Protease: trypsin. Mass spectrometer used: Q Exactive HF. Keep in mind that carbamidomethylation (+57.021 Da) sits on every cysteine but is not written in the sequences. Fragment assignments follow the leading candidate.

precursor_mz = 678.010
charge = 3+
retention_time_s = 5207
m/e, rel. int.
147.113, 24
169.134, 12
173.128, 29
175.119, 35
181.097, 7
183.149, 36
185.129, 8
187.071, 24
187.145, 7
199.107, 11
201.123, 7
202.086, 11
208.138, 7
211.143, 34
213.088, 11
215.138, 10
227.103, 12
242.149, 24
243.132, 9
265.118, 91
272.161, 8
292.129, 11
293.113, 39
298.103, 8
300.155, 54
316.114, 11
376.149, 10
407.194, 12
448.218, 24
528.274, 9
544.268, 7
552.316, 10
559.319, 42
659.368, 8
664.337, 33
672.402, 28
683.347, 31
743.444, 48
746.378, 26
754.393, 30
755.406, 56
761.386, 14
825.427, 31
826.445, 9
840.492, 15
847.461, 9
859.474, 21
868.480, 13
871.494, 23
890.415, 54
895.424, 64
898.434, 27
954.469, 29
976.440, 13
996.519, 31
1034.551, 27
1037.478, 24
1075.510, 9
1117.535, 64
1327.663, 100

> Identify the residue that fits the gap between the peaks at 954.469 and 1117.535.
It works out to 163.066, which fits tyrosine (Y) (residue mass 163.063).

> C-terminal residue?
K = lysine.

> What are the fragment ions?
ion	m/z
y1	147.113
a2	265.118
b2	293.113
int(EGE-H2O)	298.103
int(GEI)	300.155
int(EGE)	316.114
y4	552.316
y11++	664.337
y5	683.347
y6	754.393
y7	825.427
y8	954.469
y9	1117.535
y11	1327.663

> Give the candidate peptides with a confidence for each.
YEGEILPIYEAAMNYKK
P(correct): 0.99
Lower-ranked matches: -

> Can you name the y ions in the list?
y1, y4, y5, y6, y7, y8, y9 and y11.

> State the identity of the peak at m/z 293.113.
At m/z 293.113: b2, corresponding to the first 2 residues (YE), charge 1+.

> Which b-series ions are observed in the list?
b2.

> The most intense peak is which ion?
The ion y11 accounts for m/z 1327.663: the last 11 residues (PIYEAAMNYKK), charge 1+.